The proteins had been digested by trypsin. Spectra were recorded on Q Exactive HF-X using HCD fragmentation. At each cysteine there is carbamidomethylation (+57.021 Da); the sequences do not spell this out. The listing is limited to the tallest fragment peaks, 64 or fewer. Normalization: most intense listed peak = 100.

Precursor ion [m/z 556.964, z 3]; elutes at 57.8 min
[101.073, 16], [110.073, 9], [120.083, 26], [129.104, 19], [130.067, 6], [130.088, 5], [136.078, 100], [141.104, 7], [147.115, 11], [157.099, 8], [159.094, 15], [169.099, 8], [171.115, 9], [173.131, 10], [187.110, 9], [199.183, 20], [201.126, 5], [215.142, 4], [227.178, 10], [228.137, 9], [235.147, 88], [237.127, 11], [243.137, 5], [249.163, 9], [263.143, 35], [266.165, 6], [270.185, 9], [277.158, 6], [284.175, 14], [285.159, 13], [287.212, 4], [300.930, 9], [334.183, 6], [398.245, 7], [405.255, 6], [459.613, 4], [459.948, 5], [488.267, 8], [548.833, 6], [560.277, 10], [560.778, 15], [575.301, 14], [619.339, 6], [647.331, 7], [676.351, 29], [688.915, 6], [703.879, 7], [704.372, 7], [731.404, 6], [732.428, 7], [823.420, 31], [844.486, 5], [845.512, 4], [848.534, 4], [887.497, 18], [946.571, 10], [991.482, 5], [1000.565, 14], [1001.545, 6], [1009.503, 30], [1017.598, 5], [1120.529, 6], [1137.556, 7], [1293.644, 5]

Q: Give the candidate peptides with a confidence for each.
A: VYLGVQWFTSGFHK
P(correct): 0.99
Runners-up: -

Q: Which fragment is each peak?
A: 101.073 = Imm-Q; 110.073 = Imm-H; 120.083 = Imm-F; 129.104 = y1-H2O; 130.088 = y1-NH3; 136.078 = Imm-Y; 147.115 = y1; 157.099 = internal GV; 159.094 = Imm-W; 171.115 = internal LG; 228.137 = internal VQ; 235.147 = a2; 249.163 = internal YL-CO; 263.143 = b2; 266.165 = y2-H2O; 270.185 = internal LGV; 277.158 = internal YL; 284.175 = y2; 285.159 = internal GVQ; 398.245 = internal LGVQ; 488.267 = y4; 560.277 = y9-H2O++; 575.301 = y5; 647.331 = y11++; 676.351 = y6; 703.879 = y12++; 823.420 = y7; 991.482 = y8-H2O; 1009.503 = y8; 1120.529 = y9-NH3; 1137.556 = y9; 1293.644 = y11

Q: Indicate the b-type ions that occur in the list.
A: b2.

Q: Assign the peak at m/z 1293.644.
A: m/z 1293.644 represents y11, namely the last 11 residues (GVQWFTSGFHK), charge 1+.

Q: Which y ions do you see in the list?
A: y1, y2, y4, y5, y6, y7, y8, y9, y11 and y12.